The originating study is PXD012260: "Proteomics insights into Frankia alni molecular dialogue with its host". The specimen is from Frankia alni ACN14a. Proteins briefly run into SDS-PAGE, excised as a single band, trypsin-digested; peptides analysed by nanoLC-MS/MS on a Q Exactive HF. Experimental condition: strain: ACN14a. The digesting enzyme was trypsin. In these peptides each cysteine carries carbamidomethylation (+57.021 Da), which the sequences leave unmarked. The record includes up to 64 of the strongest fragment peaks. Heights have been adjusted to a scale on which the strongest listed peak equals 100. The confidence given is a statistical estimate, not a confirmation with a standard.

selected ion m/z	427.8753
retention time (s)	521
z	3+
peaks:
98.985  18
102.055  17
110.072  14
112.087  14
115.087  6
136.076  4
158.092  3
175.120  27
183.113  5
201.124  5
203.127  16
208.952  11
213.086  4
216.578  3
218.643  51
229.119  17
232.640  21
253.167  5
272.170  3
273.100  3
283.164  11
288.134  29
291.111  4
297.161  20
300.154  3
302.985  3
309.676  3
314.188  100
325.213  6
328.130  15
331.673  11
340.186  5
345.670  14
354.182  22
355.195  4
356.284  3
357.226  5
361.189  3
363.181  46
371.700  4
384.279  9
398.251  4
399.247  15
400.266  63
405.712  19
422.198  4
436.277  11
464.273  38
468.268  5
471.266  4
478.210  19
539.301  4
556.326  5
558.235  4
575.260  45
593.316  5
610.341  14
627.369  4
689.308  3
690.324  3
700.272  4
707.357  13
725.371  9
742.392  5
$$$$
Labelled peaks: 363.181 is y3, 575.260 is y5, 464.273 is b4, 288.134 is y5++, 175.120 is y1, 354.182 is b6++, 232.640 is b4++, 297.161 is b5++, 478.210 is y4, 102.055 is imm(E), 345.670 is b6-NH3++, 112.087 is imm(R-NH3), 110.072 is imm(H), 707.357 is b6, 436.277 is a4, 253.167 is b2-NH3, 593.316 is b5, 422.198 is prec-NH3+++, 558.235 is y5-NH3, 689.308 is y6, 158.092 is y1-NH3
Candidate: LRGHENPDGMR (confident, 99%)
Modifications: none
Molecular formula: C51H84N20O17S
Monoisotopic mass: 1280.6044 Da
Cleavages seen: 6 of 10
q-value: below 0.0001
Protein match: Phosphoserine phosphatase (serB, Q0RS21)
Residues: 63-73
Neutral mass: 1280.604 Da
Order taken from the database: L1-H4, G9-M10